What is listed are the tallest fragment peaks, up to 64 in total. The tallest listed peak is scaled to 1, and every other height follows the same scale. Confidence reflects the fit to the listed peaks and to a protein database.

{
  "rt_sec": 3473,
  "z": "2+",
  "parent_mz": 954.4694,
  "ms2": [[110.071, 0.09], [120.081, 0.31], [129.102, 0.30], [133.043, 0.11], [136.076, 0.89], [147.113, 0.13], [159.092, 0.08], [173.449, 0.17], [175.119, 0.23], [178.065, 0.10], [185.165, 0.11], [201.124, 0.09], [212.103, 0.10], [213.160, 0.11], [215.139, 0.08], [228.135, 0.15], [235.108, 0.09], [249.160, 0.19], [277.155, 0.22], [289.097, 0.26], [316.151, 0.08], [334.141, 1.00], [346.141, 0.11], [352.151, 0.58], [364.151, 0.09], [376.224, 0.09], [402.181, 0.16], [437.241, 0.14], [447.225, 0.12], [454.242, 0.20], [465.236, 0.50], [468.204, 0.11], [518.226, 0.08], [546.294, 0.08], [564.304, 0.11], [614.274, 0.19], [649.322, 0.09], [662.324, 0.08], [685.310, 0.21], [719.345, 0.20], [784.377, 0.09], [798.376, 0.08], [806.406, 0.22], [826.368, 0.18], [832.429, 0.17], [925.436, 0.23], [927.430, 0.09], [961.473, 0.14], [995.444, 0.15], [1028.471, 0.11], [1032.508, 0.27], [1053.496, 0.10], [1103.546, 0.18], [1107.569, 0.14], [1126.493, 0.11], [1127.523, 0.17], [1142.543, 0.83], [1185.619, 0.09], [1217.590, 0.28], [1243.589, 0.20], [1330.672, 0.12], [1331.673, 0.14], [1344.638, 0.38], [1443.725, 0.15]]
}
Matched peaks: 454.24 [y(4)], 614.27 [y(5)], 685.31 [y(6)], 784.38 [y(7)], 1142.54 [y(10)], 1243.59 [y(11)], 1344.64 [y(12)], 352.15 [b(3)], 465.24 [b(4)], 564.30 [b(5)], 1028.47 [y(9)-NH3], 334.14 [b(3)-H2O], 447.23 [b(4)-H2O], 546.29 [b(5)-H2O], 437.24 [a(4)], 185.17 [int. LV-CO], 201.12 [int. VT], 212.10 [int. PN], 213.16 [int. LV], 228.14 [int. VQ], 249.16 [int. YL-CO], 277.16 [int. YL], 376.22 [int. YLV], 468.20 [int. VAC[Carbamidomethyl]H], 110.07 [immonium H], 120.08 [immonium F], 133.04 [immonium C(cam)], 136.08 [immonium Y]
Interpretation: STYLVTTPNFVAC[Carbamidomethyl]HVQA
Confidence: confident
Modifications: carbamidomethylation on C13; Calculated mass: 1906.9247 Da; Mass error: -0.3 ppm; Observed mass: 1906.924 Da; Order not fixed by the main ion series: S1-Y3, P8-F10, H14-A17

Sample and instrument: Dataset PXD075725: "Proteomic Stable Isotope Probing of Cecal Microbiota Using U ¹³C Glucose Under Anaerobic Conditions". Proteolytic enzyme: trypsin. Peptides were fragmented with HCD and the spectra were recorded on Orbitrap Fusion Lumos.